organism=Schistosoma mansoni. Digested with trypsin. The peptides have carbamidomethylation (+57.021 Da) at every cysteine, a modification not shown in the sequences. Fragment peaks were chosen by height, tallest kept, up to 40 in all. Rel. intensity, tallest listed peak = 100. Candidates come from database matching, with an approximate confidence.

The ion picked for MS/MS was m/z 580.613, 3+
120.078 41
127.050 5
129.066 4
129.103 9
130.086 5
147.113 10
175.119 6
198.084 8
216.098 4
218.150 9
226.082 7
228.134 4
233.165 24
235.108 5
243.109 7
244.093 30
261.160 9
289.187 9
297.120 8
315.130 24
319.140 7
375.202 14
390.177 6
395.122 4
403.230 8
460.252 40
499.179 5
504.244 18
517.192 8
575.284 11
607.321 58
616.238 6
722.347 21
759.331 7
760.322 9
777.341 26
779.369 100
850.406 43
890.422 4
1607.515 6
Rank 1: FINEASDLAGDFGNAAK
Estimated probability: 99%
Alternative assignments: none close
Mods: none | Formula: C76H114N20O27 | Share of listed intensity explained: 92% | Cleavages seen: 14 of 16 | Protein match: Receptor expression-enhancing protein (A0A3Q0KJR0) | Taxon: Schistosoma mansoni | Order not shown by the fragments: F1-I2, S6-D7
Annotation:
| m/z | ion |
|---|---|
| 779.369 | y8 |
| 607.321 | y6 |
| 850.406 | y9 |
| 120.078 | imm F |
| 460.252 | y5 |
| 244.093 | internal-NE |
| 777.341 | b7 |
| 233.165 | a2 |
| 315.130 | internal-NEA |
| 722.347 | y7 |
| 504.244 | b4 |
| 375.202 | b3 |
| 575.284 | b5 |
| 147.113 | y1 |
| 218.150 | y2 |
| 760.322 | b7-NH3 |
| 129.103 | y1-H2O |
| 289.187 | y3 |
| 261.160 | b2 |
| 297.120 | internal-NEA-H2O |
| 403.230 | y4 |
| 226.082 | internal-NE-H2O |
| 243.109 | internal-GNA |
| 319.140 | internal-FGN |
| 759.331 | b7-H2O |
| 390.177 | internal-FGNA |
| 130.086 | y1-NH3 |
| 228.134 | internal-IN |
| 216.098 | internal-NE-CO |
| 129.066 | internal-AG |
| 890.422 | b8 |